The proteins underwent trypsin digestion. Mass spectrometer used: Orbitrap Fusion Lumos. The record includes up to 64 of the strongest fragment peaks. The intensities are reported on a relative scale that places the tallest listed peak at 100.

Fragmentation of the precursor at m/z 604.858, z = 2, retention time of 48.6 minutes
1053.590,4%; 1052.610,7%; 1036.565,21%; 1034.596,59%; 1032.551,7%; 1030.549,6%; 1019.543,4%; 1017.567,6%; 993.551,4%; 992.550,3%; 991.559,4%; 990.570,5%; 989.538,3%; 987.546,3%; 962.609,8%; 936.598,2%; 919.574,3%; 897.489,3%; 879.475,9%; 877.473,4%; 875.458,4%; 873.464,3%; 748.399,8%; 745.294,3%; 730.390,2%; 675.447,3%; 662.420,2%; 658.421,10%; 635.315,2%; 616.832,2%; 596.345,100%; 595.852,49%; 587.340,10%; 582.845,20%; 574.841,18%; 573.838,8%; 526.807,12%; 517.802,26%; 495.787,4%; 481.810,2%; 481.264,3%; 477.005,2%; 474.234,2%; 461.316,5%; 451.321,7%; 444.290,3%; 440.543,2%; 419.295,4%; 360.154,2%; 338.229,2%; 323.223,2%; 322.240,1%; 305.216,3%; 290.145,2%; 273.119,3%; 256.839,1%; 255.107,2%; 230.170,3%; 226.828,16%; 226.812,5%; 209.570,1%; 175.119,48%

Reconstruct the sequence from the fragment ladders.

For precursor m/z 604.858 and charge 2+: neutral mass 1207.701 Da.

y ions read from the C-terminal end; the starting point is water plus a proton (19.018):
y1 175.119: +156.101 = R
y2 290.145: +115.026 = D
y? 635.315: +345.170 = unidentified residues
y? 748.399: +113.084 = L/I
The gap from the last y ion to the whole peptide (MH+) is 460.31, which corresponds to R with the terminal +304.21

b ions in order from the N-terminus, measured from a proton (1.007):
b1 461.316: +460.309 = R with the terminal +304.21
b3 675.447: +214.131 = tentatively L/I + T, order unknown
b5 919.574: +244.127 = tentatively F + P, or L/I + M, order unknown
b6 1034.596: +115.022 = D
From the final b ion to the whole peptide (MH+ minus water): 156.10 = R

From b 675.447, y 635.315 and the neutral mass: 101.05 = T

Reading, N- to C-terminus: [TMTpro]-RLT{244.127}DR (unresolved stretches are given as masses). L is written for L/I.

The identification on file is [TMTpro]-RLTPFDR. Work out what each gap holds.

Gap 244.127 -> PF (244.121)
The peptide's calculated mass is 1207.700 Da.

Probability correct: 90%
Fragment annotation:
175.119,y1
290.145,y2
635.315,y5
748.399,y6
461.316,b1
675.447,b3
919.574,b5
1034.596,b6
517.802,b6^2
273.119,y2-17
730.390,y6-18
658.421,b3-17
1017.567,b6-17
595.852,parent-18^2
596.345,parent-17^2
360.154,PFD internal
305.216,intact tag